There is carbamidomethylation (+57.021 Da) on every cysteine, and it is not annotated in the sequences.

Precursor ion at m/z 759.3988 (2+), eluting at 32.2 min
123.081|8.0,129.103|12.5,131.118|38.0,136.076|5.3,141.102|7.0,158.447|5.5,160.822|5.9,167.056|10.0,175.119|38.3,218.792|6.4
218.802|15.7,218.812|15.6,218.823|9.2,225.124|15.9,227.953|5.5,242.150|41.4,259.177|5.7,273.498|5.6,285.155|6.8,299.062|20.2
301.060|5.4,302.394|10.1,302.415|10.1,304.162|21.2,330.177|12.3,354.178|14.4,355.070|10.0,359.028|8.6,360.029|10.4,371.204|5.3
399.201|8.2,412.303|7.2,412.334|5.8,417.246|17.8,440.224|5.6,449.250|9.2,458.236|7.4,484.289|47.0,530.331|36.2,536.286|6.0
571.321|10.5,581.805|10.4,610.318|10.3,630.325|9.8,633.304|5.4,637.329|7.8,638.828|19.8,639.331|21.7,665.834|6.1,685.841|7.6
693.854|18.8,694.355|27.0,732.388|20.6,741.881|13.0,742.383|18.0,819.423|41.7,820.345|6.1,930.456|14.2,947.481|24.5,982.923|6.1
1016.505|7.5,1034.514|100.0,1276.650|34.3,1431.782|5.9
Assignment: LQK[GG]SQSSDLLER (confidence 99%)
Molecular formula: C62H108N20O24 | Theoretical neutral mass: 1516.7845 Da | Matched intensity: 60% | Cleavages seen: 9 of 11 | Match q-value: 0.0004 | Precursor neutral mass: 1516.783 Da
Interpreted peaks:
- 1034.514: y9
- 484.289: b3
- 819.423: y7
- 242.150: b2
- 175.119: y1
- 530.331: y4
- 1276.650: y10
- 694.355: y11-H2O(2+) 13C
- 947.481: y8
- 639.331: y10(2+) 13C
- 304.162: y2
- 732.388: y6
- 638.828: y10(2+)
- 693.854: y11-H2O(2+)
- 417.246: y3
- 225.124: b2-NH3
- 930.456: y8-NH3
- 330.177: int K[GG]S
- 571.321: b4
- 1016.505: y9-H2O
- 458.236: int QK[GG]S
- 440.224: int QK[GG]S-H2O
- 371.204: int QK[GG]

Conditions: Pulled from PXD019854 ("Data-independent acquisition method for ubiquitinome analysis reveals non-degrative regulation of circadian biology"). The sample originates from Homo sapiens. Experimental condition: strain: U2OS; material: cells; treatment: MG132 (proteasome inhibitor); dose: 10 µM; time: 4 h; medium: DMEM with 10% fetal bovine serum; extract: diGly (K-ε-GG) antibody enrichment; fraction: pool P1. Digestion enzyme: trypsin. MS2 spectra: HCD, acquired on Q Exactive.